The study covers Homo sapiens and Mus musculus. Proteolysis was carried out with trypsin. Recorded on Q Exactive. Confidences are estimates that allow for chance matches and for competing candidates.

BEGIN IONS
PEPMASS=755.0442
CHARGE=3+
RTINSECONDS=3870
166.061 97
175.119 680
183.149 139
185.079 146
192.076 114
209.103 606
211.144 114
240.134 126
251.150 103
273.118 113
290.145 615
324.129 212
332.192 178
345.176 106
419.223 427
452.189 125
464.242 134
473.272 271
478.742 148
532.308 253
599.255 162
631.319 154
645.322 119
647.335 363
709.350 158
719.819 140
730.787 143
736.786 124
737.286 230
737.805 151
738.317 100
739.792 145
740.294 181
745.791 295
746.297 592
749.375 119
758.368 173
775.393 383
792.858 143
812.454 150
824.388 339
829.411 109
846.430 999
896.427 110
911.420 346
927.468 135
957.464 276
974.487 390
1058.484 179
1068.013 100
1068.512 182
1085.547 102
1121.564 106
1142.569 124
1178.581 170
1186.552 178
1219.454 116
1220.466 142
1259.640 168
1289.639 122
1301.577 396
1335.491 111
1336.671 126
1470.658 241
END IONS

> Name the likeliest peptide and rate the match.
KSEKPLEN(deam)GTGFQAQDISGQK
Chance of being right: 0.98
Competing matches: n/a

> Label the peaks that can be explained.
int PL-CO 183.149, int PL 211.144, int SGQ 273.118, y3 332.192, b3 345.176, y4 419.223, b8++ 464.242, b4 473.272, y9-H2O++ 478.742, y5 532.308, y12-H2O++ 631.319, b12++ 645.322, y6 647.335, b13++ 709.350, precursor-NH3+++ 749.375, y7-NH3 758.368, y7 775.393, b7 812.454, y8-NH3 829.411, y8 846.430, b8 927.468, y9-NH3 957.464, y9 974.487, y20++ 1068.013, b10-NH3 1068.512, b10 1085.547, y10 1121.564, b11 1142.569, y11 1178.581, b12 1289.639